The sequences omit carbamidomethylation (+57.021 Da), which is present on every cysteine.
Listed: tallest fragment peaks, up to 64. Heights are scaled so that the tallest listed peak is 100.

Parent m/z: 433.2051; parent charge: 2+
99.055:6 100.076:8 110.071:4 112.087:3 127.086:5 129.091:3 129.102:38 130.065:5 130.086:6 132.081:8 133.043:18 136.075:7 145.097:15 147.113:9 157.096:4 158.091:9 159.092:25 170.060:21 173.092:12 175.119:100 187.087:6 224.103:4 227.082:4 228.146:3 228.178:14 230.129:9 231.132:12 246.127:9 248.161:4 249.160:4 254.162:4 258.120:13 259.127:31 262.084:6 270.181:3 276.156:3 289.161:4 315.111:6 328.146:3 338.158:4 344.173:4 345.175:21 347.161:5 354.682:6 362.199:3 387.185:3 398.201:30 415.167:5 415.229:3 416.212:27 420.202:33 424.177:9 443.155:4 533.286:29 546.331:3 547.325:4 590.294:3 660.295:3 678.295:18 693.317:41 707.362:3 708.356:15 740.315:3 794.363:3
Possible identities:
#1 ATCIMNR, probability 0.99
PTMs: only the fixed ones
Explained intensity: 38%
Backbone bonds with an ion: 6 of 6
Source protein: ADAM metallopeptidase domain 18 (ADAM18, A0A9L0SY00)
Protein's organism: Equus caballus
Matched peaks:
112.087  imm. R-NH3
133.043  imm. C(cam)
145.097  a2
158.091  y1-NH3
173.092  b2
175.119  y1
289.161  y2
315.111  b3-H2O
347.161  y5^2
420.202  y3
533.286  y4
693.317  y5
794.363  y6

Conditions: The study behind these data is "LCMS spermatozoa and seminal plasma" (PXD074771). Source organism: Equus caballus. Sample conditions: material: seminal plasma. Digestion: trypsin. Instrument: Q Exactive HF, HCD.